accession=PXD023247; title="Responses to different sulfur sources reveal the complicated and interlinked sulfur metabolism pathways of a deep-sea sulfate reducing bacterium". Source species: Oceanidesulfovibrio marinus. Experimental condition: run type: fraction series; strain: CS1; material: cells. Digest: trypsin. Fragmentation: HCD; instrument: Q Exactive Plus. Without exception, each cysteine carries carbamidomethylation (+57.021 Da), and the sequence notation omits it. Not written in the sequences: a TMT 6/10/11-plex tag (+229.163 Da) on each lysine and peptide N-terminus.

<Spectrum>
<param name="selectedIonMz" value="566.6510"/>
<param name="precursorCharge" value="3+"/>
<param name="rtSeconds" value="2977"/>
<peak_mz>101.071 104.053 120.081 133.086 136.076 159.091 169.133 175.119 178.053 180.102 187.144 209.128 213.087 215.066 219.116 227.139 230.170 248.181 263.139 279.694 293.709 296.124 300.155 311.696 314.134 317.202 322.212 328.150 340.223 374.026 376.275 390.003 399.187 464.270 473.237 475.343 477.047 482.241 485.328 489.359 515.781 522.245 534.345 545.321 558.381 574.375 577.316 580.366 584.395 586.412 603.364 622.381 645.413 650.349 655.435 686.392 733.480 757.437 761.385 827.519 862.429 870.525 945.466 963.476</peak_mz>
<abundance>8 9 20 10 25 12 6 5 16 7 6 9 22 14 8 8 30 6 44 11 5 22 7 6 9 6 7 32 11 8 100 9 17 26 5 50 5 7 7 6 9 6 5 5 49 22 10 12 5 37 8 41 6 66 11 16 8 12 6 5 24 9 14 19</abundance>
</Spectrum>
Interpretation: SFWPDTIM[+15.9949]VK (confidence 0.99)
Modifications: oxidation on M8
Theoretical neutral mass: 1696.9264 Da
Error: +2.8 ppm
Explained intensity: 50%
Bond coverage: 8 of 9
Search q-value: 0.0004
Source protein: Glutamate synthase (DQK91_01375, A0A6P1ZLE9)
Residues: 143-152
Neutral mass: 1696.931 Da
Termini: one end was not made by the enzyme
Residues the ladder does not order: P4-D5
Peak assignments: 104.053 imm. M, 120.081 imm. F, 159.091 imm. W, 230.170 intact tag, 279.694 y3-CH4SO++, 296.124 PDT-H2O internal, 311.696 y3++, 314.134 PDT internal, 317.202 b1+, 376.275 y1+, 464.270 b2+, 475.343 y2+, 558.381 y3-CH4SO+, 622.381 y3+, 650.349 b3+, 862.429 b5+, 945.466 b6-H2O+, 963.476 b6+